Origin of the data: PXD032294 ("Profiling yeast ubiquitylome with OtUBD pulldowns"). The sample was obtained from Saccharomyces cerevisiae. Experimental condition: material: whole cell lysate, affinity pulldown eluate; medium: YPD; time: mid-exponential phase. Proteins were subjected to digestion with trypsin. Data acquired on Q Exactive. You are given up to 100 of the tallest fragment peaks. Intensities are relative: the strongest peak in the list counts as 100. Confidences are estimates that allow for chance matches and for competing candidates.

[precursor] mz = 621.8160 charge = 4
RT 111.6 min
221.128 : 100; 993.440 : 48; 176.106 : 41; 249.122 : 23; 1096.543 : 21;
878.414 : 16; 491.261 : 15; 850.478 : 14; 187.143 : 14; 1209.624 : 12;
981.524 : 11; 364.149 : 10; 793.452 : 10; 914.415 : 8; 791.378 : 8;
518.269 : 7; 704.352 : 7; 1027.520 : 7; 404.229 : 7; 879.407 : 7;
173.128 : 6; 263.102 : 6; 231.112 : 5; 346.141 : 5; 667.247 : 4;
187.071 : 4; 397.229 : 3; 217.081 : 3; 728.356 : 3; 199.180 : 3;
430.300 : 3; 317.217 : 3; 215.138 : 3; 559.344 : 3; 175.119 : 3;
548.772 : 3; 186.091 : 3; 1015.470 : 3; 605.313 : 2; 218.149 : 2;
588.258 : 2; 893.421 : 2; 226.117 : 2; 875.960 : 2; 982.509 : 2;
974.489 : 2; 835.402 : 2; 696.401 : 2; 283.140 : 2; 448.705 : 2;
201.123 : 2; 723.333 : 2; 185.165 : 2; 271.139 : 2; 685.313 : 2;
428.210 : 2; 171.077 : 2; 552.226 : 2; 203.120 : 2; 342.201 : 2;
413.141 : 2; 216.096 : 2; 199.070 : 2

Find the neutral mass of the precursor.
M = (m/z − 1.00728) × 4 = 2483.235 Da.

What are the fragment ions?
y3 317.22
y4 430.30
y5 559.34
y6 696.40
y7 793.45
y7++ 397.23
y8 850.48
y9++ 491.26
y10 1096.54
y10++ 548.77
y11 1209.62
y11++ 605.31
b2 249.12
b3 364.15
b2-H2O 231.11
b3-H2O 346.14
a2 221.13
internal-DA 187.07
internal-TD-H2O 199.07
internal-TD 217.08
internal-IID 342.20
internal-PTTQ 428.21

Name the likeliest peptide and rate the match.
FTDAGDKPTTQIIDMGPHEIGIK - near certain, 99%
Likely also present: TFDSSWNWAK, charge 2, m/z 621.28; its peaks: y2 218.15, y3 404.23, y4 518.27, y5 704.35, y6 791.38, y7 878.41, y8 993.44